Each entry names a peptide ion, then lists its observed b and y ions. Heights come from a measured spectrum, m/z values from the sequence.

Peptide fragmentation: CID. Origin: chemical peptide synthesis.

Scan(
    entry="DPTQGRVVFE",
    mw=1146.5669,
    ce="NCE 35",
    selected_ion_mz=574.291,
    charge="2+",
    mz=[213.087, 295.129, 314.135, 328.162, 377.696, 394.197, 417.727, 427.230, 442.193, 468.251, 493.266, 499.215, 500.764, 516.777, 649.367, 655.316, 706.388, 754.384, 834.447, 853.453, 935.495, 1000.521],
    rel=[30, 650, 70, 30, 30, 40, 20, 210, 100, 120, 30, 30, 700, 130, 30, 60, 330, 160, 120, 1000, 60, 240],
    label=["b2", "y2", "b3", "b6++", "b7++", "y3", "y7++", "b8++", "b4", "y8++", "y4", "b5", "b9++", "y9++", "y5", "b6", "y6", "b7", "y7", "b8", "y8", "b9"]
)

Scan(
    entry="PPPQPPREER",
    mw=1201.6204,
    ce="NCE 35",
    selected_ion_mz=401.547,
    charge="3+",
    mz=[175.119, 195.113, 304.162, 385.719, 392.209, 450.240, 456.238, 504.765, 514.762, 553.291],
    rel=[92, 62, 77, 15, 139, 77, 31, 985, 154, 1000],
    label=["y1", "b2", "y2", "b7++", "y6++", "b8++", "y7++", "y8++", "b9++", "y9++"]
)

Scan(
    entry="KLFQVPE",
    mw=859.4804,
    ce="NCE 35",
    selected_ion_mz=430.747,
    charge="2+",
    mz=[242.186, 245.113, 344.182, 357.221, 389.255, 472.240, 517.313, 616.382, 619.309],
    rel=[30, 890, 150, 70, 40, 40, 130, 1000, 50],
    label=["b2", "y2", "y3", "b6++", "b3", "y4", "b4", "b5", "y5"]
)

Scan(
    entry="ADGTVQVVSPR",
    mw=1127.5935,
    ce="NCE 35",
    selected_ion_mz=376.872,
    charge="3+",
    mz=[175.119, 180.106, 187.071, 229.640, 244.093, 272.172, 279.174, 343.203, 345.140, 359.204, 443.261, 444.209, 458.272, 471.772, 557.341, 572.267, 671.336],
    rel=[134, 52, 31, 443, 144, 196, 237, 52, 21, 1000, 41, 62, 474, 21, 186, 134, 82],
    label=["y1", "y3++", "b2", "y4++", "b3", "y2", "y5++", "y6++", "b4", "y3", "y8++", "b5", "y4", "y9++", "y5", "b6", "b7"]
)